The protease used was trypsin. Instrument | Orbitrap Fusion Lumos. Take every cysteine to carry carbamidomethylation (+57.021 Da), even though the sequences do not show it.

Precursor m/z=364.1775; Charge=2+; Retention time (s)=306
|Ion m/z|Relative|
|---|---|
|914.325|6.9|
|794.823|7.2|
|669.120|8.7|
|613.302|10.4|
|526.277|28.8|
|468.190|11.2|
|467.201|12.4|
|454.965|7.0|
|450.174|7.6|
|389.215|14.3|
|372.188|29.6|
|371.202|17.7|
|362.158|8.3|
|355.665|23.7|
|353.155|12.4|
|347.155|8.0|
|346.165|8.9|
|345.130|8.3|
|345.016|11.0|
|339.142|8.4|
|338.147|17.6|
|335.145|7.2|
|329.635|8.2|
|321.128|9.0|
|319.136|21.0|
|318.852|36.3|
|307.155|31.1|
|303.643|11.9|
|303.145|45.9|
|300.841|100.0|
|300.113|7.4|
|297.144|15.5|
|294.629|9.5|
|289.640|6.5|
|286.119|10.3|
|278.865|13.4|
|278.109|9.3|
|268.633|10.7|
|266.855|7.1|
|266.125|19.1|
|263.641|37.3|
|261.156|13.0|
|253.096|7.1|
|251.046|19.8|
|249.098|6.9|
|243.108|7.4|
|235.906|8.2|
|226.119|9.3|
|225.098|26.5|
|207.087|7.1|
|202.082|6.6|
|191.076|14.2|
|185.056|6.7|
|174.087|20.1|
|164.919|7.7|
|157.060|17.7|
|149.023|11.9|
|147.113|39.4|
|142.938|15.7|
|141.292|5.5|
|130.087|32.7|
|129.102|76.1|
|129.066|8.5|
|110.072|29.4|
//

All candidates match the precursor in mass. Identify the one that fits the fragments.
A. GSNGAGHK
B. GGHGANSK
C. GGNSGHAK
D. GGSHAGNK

Choice D, GGSHAGNK.

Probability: 0.98
Interpreted peaks: y1-H2O 129.102; y1 147.113; y5++ 263.641; y1-NH3 130.087; y6++ 307.155; y4-NH3 372.188; H immonium 110.072; y5 526.277; b6-H2O++ 225.098; p-NH3++ 355.665; a3 174.087; int HAG 266.125; y4-H2O 371.202; y4 389.215; y2 261.156; b6 467.201; int GSHA 353.155; y6 613.302; b4-H2O 321.128; b4 339.142; int AGN 243.108; b3 202.082